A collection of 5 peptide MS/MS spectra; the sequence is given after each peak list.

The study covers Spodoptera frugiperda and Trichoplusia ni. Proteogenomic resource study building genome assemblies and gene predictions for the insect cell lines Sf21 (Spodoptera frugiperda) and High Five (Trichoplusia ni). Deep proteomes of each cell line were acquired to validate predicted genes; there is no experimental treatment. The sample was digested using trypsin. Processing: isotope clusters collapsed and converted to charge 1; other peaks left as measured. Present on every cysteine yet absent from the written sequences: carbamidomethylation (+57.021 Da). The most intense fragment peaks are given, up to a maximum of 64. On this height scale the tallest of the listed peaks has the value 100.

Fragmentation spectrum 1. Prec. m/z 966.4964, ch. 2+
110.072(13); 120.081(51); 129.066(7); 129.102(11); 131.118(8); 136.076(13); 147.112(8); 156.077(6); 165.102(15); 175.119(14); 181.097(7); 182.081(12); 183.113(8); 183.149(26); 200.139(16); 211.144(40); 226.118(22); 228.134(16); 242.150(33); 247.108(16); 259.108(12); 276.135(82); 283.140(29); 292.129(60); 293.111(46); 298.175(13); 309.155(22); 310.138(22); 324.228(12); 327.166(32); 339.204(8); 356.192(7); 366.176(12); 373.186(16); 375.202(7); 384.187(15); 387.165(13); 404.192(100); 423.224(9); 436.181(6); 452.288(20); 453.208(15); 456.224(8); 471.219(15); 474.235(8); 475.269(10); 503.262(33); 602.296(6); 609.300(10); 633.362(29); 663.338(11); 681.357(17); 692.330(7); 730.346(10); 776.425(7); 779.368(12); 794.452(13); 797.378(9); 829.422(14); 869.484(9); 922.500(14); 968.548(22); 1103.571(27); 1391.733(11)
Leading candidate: FQQVPTQPGQTSPLLQY [0.99]
Peak identities:
110.072(13) <unassigned>; 120.081(51) <imm F>; 129.066(7) <unassigned>; 129.102(11) <unassigned>; 131.118(8) <unassigned>; 136.076(13) <imm Y>; 147.112(8) <unassigned>; 156.077(6) <unassigned>; 165.102(15) <unassigned>; 175.119(14) <unassigned>; 181.097(7) <unassigned>; 182.081(12) <y1>; 183.113(8) <unassigned>; 183.149(26) <unassigned>; 200.139(16) <unassigned>; 211.144(40) <unassigned>; 226.118(22) <unassigned>; 228.134(16) <unassigned>; 242.150(33) <unassigned>; 247.108(16) <unassigned>; 259.108(12) <b2-NH3>; 276.135(82) <b2>; 283.140(29) <int(QPG)>; 292.129(60) <y2-H2O>; 293.111(46) <y2-NH3>; 298.175(13) <int(VPT)>; 309.155(22) <int(PTQ-H2O)>; 310.138(22) <y2>; 324.228(12) <int(PLL)>; 327.166(32) <int(PTQ)>; 339.204(8) <unassigned>; 356.192(7) <int(QQV)>; 366.176(12) <unassigned>; 373.186(16) <unassigned>; 375.202(7) <unassigned>; 384.187(15) <int(TQPG)>; 387.165(13) <b3-NH3>; 404.192(100) <b3>; 423.224(9) <y3>; 436.181(6) <unassigned>; 452.288(20) <int(PLLQ)>; 453.208(15) <unassigned>; 456.224(8) <unassigned>; 471.219(15) <int(PGQTS)>; 474.235(8) <unassigned>; 475.269(10) <a4>; 503.262(33) <b4>; 602.296(6) <unassigned>; 609.300(10) <int(PTQPGQ)>; 633.362(29) <y5>; 663.338(11) <unassigned>; 681.357(17) <unassigned>; 692.330(7) <unassigned>; 730.346(10) <unassigned>; 776.425(7) <unassigned>; 779.368(12) <unassigned>; 794.452(13) <unassigned>; 797.378(9) <unassigned>; 829.422(14) <b7>; 869.484(9) <unassigned>; 922.500(14) <unassigned>; 968.548(22) <unassigned>; 1103.571(27) <y10>; 1391.733(11) <unassigned>

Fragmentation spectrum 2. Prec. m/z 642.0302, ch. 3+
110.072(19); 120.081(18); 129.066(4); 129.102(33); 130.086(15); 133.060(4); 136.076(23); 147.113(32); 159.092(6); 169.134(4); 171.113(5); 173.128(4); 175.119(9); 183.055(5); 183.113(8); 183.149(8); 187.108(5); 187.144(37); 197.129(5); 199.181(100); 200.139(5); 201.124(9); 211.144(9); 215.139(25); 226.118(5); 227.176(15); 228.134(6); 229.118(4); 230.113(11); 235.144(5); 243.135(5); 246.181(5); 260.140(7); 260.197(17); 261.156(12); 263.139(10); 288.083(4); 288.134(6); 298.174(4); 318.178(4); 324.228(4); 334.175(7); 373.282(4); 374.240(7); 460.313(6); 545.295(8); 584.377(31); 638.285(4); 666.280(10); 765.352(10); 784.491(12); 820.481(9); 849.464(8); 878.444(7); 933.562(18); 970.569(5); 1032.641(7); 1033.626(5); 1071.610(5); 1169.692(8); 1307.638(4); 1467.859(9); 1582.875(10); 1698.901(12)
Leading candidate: LIDN(deam)GLGAHVLSSSVSLLK [0.90]
Peak identities:
110.072(19) <imm H>; 120.081(18) <unassigned>; 129.066(4) <int(GA)>; 129.102(33) <y1-H2O>; 130.086(15) <y1-NH3>; 133.060(4) <unassigned>; 136.076(23) <unassigned>; 147.113(32) <y1>; 159.092(6) <unassigned>; 169.134(4) <unassigned>; 171.113(5) <int(GL)>; 173.128(4) <int(LS-CO)>; 175.119(9) <unassigned>; 183.055(5) <unassigned>; 183.113(8) <int(LS-H2O)>; 183.149(8) <unassigned>; 187.108(5) <int(SV)>; 187.144(37) <y3++>; 197.129(5) <unassigned>; 199.181(100) <a2>; 200.139(5) <unassigned>; 201.124(9) <int(LS)>; 211.144(9) <unassigned>; 215.139(25) <unassigned>; 226.118(5) <unassigned>; 227.176(15) <b2>; 228.134(6) <int(GLG)>; 229.118(4) <int(ID)>; 230.113(11) <unassigned>; 235.144(5) <unassigned>; 243.135(5) <unassigned>; 246.181(5) <unassigned>; 260.140(7) <unassigned>; 260.197(17) <y2>; 261.156(12) <unassigned>; 263.139(10) <unassigned>; 288.083(4) <int(DN(deam)G)>; 288.134(6) <unassigned>; 298.174(4) <unassigned>; 318.178(4) <unassigned>; 324.228(4) <unassigned>; 334.175(7) <unassigned>; 373.282(4) <y3>; 374.240(7) <unassigned>; 460.313(6) <y4>; 545.295(8) <unassigned>; 584.377(31) <unassigned>; 638.285(4) <unassigned>; 666.280(10) <unassigned>; 765.352(10) <unassigned>; 784.491(12) <unassigned>; 820.481(9) <y8>; 849.464(8) <y17++>; 878.444(7) <unassigned>; 933.562(18) <y9>; 970.569(5) <unassigned>; 1032.641(7) <y10>; 1033.626(5) <unassigned>; 1071.610(5) <unassigned>; 1169.692(8) <y11>; 1307.638(4) <unassigned>; 1467.859(9) <y15>; 1582.875(10) <y16>; 1698.901(12) <unassigned>

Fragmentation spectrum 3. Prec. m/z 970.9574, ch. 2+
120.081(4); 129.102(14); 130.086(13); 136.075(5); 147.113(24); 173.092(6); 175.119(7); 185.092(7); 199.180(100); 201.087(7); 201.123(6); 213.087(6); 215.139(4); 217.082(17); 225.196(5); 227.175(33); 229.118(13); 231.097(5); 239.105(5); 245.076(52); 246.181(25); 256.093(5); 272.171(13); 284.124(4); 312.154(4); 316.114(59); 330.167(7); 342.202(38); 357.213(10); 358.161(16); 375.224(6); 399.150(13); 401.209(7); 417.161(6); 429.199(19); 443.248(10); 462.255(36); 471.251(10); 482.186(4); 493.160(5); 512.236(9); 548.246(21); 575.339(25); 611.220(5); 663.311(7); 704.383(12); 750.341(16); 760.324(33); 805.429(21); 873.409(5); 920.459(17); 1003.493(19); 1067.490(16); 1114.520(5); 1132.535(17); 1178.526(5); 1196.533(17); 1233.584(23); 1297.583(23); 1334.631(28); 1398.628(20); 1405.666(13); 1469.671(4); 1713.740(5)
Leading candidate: LIDEATTEM(ox)DTELSEVK as its M+1 isotope [0.99]
Peak identities:
120.081(4) <unassigned>; 129.102(14) <y1-H2O>; 130.086(13) <y1-NH3>; 136.075(5) <unassigned>; 147.113(24) <y1>; 173.092(6) <int(AT)>; 175.119(7) <unassigned>; 185.092(7) <unassigned>; 199.180(100) <a2>; 201.087(7) <int(EA)>; 201.123(6) <int(LS)>; 213.087(6) <int(TE-H2O)>; 215.139(4) <unassigned>; 217.082(17) <int(DT)>; 225.196(5) <unassigned>; 227.175(33) <b2>; 229.118(13) <int(ID)>; 231.097(5) <int(TE)>; 239.105(5) <unassigned>; 245.076(52) <int(DE)>; 246.181(25) <y2>; 256.093(5) <unassigned>; 272.171(13) <unassigned>; 284.124(4) <unassigned>; 312.154(4) <int(ELS-H2O)>; 316.114(59) <int(DEA)>; 330.167(7) <int(ELS)>; 342.202(38) <b3>; 357.213(10) <y3-H2O>; 358.161(16) <int(IDE)>; 375.224(6) <y3>; 399.150(13) <unassigned>; 401.209(7) <unassigned>; 417.161(6) <int(DEAT)>; 429.199(19) <int(IDEA)>; 443.248(10) <unassigned>; 462.255(36) <y4>; 471.251(10) <unassigned>; 482.186(4) <unassigned>; 493.160(5) <int(TEM(ox)D)>; 512.236(9) <unassigned>; 548.246(21) <unassigned>; 575.339(25) <y5>; 611.220(5) <unassigned>; 663.311(7) <unassigned>; 704.383(12) <y6>; 750.341(16) <unassigned>; 760.324(33) <unassigned>; 805.429(21) <y7>; 873.409(5) <unassigned>; 920.459(17) <y8>; 1003.493(19) <y9-CH4SO>; 1067.490(16) <y9>; 1114.520(5) <unassigned>; 1132.535(17) <y10-CH4SO>; 1178.526(5) <y10-H2O>; 1196.533(17) <y10>; 1233.584(23) <y11-CH4SO>; 1297.583(23) <y11>; 1334.631(28) <y12-CH4SO>; 1398.628(20) <y12>; 1405.666(13) <y13-CH4SO>; 1469.671(4) <y13>; 1713.740(5) <y15>

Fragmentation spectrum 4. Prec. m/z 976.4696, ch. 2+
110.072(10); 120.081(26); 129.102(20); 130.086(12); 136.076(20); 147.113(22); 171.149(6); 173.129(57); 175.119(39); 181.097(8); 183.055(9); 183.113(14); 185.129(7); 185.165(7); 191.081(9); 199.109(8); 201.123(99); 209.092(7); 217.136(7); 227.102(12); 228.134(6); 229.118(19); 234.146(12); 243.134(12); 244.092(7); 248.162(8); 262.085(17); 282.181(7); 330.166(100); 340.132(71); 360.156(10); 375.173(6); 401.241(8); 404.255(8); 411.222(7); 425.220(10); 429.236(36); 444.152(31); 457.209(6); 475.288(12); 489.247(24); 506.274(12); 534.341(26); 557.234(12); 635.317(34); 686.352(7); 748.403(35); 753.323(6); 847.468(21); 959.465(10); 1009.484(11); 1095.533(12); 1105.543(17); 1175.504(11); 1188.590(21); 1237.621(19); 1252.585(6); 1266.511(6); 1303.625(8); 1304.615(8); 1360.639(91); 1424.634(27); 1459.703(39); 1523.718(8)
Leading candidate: SLEVVGDM(ox)EEVLEW(diox)LR [0.90]
Peak identities:
110.072(10) <unassigned>; 120.081(26) <unassigned>; 129.102(20) <unassigned>; 130.086(12) <unassigned>; 136.076(20) <unassigned>; 147.113(22) <unassigned>; 171.149(6) <unassigned>; 173.129(57) <a2>; 175.119(39) <y1>; 181.097(8) <unassigned>; 183.055(9) <unassigned>; 183.113(14) <b2-H2O>; 185.129(7) <unassigned>; 185.165(7) <unassigned>; 191.081(9) <unassigned>; 199.109(8) <unassigned>; 201.123(99) <b2>; 209.092(7) <unassigned>; 217.136(7) <unassigned>; 227.102(12) <unassigned>; 228.134(6) <unassigned>; 229.118(19) <int(EV)>; 234.146(12) <unassigned>; 243.134(12) <int(LE)>; 244.092(7) <unassigned>; 248.162(8) <unassigned>; 262.085(17) <unassigned>; 282.181(7) <unassigned>; 330.166(100) <b3>; 340.132(71) <unassigned>; 360.156(10) <unassigned>; 375.173(6) <unassigned>; 401.241(8) <a4>; 404.255(8) <unassigned>; 411.222(7) <b4-H2O>; 425.220(10) <unassigned>; 429.236(36) <b4>; 444.152(31) <unassigned>; 457.209(6) <unassigned>; 475.288(12) <unassigned>; 489.247(24) <y3-NH3>; 506.274(12) <y3>; 534.341(26) <unassigned>; 557.234(12) <unassigned>; 635.317(34) <y4>; 686.352(7) <unassigned>; 748.403(35) <y5>; 753.323(6) <unassigned>; 847.468(21) <y6>; 959.465(10) <unassigned>; 1009.484(11) <unassigned>; 1095.533(12) <unassigned>; 1105.543(17) <y8>; 1175.504(11) <unassigned>; 1188.590(21) <y9-CH4SO>; 1237.621(19) <unassigned>; 1252.585(6) <y9>; 1266.511(6) <unassigned>; 1303.625(8) <y10-CH4SO>; 1304.615(8) <unassigned>; 1360.639(91) <y11-CH4SO>; 1424.634(27) <y11>; 1459.703(39) <y12-CH4SO>; 1523.718(8) <y12>

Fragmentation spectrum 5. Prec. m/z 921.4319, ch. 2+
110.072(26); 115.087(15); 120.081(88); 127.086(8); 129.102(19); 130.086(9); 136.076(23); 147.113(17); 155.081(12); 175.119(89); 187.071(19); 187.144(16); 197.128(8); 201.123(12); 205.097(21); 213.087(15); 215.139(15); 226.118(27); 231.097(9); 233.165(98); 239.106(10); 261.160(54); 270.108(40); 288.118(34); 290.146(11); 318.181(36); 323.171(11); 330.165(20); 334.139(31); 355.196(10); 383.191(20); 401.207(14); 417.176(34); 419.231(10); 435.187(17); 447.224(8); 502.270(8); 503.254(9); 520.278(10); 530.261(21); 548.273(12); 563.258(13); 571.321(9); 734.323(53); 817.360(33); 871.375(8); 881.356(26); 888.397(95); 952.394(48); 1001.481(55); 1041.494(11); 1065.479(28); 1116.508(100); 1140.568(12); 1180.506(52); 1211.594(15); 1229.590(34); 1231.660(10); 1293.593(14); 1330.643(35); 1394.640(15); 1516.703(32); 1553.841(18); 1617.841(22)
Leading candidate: IFGETIDIAM(ox)GNCLDR as its M+1 isotope [0.99]
Peak identities:
110.072(26) <unassigned>; 115.087(15) <unassigned>; 120.081(88) <imm F>; 127.086(8) <unassigned>; 129.102(19) <unassigned>; 130.086(9) <unassigned>; 136.076(23) <unassigned>; 147.113(17) <unassigned>; 155.081(12) <unassigned>; 175.119(89) <y1>; 187.071(19) <unassigned>; 187.144(16) <unassigned>; 197.128(8) <unassigned>; 201.123(12) <unassigned>; 205.097(21) <unassigned>; 213.087(15) <unassigned>; 215.139(15) <unassigned>; 226.118(27) <unassigned>; 231.097(9) <unassigned>; 233.165(98) <a2>; 239.106(10) <unassigned>; 261.160(54) <b2>; 270.108(40) <int(GET-H2O)>; 288.118(34) <int(GET)>; 290.146(11) <y2>; 318.181(36) <b3>; 323.171(11) <unassigned>; 330.165(20) <int(TID)>; 334.139(31) <int(FGE)>; 355.196(10) <unassigned>; 383.191(20) <unassigned>; 401.207(14) <unassigned>; 417.176(34) <unassigned>; 419.231(10) <a4>; 435.187(17) <int(FGET)>; 447.224(8) <b4>; 502.270(8) <unassigned>; 503.254(9) <unassigned>; 520.278(10) <a5>; 530.261(21) <b5-H2O>; 548.273(12) <b5>; 563.258(13) <y4>; 571.321(9) <unassigned>; 734.323(53) <y6>; 817.360(33) <y7-CH4SO>; 871.375(8) <unassigned>; 881.356(26) <y7>; 888.397(95) <y8-CH4SO>; 952.394(48) <y8>; 1001.481(55) <y9-CH4SO>; 1041.494(11) <unassigned>; 1065.479(28) <y9>; 1116.508(100) <y10-CH4SO>; 1140.568(12) <unassigned>; 1180.506(52) <y10>; 1211.594(15) <unassigned>; 1229.590(34) <y11-CH4SO>; 1231.660(10) <unassigned>; 1293.593(14) <y11>; 1330.643(35) <y12-CH4SO>; 1394.640(15) <y12>; 1516.703(32) <y14-CH4SO>; 1553.841(18) <unassigned>; 1617.841(22) <unassigned>